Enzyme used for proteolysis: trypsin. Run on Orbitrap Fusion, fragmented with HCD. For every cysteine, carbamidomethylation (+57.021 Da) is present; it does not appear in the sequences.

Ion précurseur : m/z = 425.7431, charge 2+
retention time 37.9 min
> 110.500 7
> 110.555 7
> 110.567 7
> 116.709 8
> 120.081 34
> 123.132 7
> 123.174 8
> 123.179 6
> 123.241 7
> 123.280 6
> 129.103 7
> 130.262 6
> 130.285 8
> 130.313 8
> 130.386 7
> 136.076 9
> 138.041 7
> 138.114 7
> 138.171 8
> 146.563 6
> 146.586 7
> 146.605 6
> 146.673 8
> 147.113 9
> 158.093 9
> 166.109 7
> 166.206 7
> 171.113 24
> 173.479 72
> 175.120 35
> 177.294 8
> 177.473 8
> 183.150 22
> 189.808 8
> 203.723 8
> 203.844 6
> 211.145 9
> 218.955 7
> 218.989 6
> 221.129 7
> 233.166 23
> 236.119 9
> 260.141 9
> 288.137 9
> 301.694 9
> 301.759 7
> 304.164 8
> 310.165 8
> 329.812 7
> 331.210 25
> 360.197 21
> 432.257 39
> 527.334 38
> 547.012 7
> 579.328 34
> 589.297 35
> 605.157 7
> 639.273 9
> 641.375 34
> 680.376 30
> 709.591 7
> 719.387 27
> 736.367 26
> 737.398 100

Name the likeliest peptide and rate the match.
IGTFTGVR
Estimated probability: 0.99

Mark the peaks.
imm. F	120.081
y(1)-NH3	158.093
b(2)	171.113
y(1)	175.120
y(3)	331.210
y(7)-H2O 2+	360.197
y(4)	432.257
y(5)	579.328
y(6)	680.376
y(7)-H2O	719.387
y(7)	737.398

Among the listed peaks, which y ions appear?
y1, y3, y4, y5, y6 and y7.